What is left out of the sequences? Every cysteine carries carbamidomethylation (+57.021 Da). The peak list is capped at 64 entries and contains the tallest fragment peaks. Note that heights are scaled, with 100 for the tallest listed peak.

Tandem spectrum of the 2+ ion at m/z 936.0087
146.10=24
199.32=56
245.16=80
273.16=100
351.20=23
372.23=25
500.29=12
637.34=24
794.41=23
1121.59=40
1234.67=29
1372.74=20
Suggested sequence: [Delta:H(2)C(2)]-VFVQHIDVLENSLGFK (40%); something else (60%)
Observed mass: 1870.003 Da
Assigned peaks:
146.10=24 <n/a>
199.32=56 <n/a>
245.16=80 <a2>
273.16=100 <b2>
351.20=23 <y3>
372.23=25 <b3>
500.29=12 <b4>
637.34=24 <b5>
794.41=23 <y7>
1121.59=40 <y10>
1234.67=29 <y11>
1372.74=20 <n/a>

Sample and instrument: Origin (species): Rattus norvegicus. Recorded for this sample: method: nanoLC-MS/MS, data-dependent acquisition, label-free. Digested with trypsin.